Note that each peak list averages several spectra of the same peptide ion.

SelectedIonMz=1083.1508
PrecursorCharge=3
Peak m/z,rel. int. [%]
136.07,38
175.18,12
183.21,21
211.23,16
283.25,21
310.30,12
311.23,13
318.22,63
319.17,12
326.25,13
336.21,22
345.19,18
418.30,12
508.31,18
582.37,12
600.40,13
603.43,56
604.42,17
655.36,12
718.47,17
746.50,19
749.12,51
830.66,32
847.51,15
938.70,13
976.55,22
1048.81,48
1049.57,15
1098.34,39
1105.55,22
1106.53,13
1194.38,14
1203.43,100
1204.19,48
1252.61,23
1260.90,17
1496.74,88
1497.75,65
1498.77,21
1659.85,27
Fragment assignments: 136.07 (imm Y); 175.18 (y1+); 318.22 (b3-H2O+); 336.21 (b3+); 418.30 (y3+); 582.37 (b5-H2O+); 600.40 (b5+); 603.43 (y5+); 604.42 (y5+ 13C); 718.47 (y6+); 749.12 (y12++); 830.66 (y13++); 847.51 (y7+); 938.70 (y15++); 976.55 (y8+); 1048.81 (y17++); 1098.34 (y18++); 1105.55 (y9+); 1106.53 (y9+ 13C); 1194.38 (y20-H2O++); 1203.43 (y20++); 1252.61 (y10+); 1260.90 (y21++); 1496.74 (y12+); 1497.75 (y12+ 13C); 1659.85 (y13+)
Candidates, best first:
1. STFYTQDPIVGYTDYPFFEEEDGKNER, probability 99%
PTMs: none; Elemental formula: C147H203N33O51; Theoretical neutral mass: 3246.4306 Da; Intensity explained: 77%; Bonds covered: 17 of 26

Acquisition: Organism: Zea mays. For these spectra the fragmentation method was HCD. MS2 resolution: low (0.5 m/z tolerance).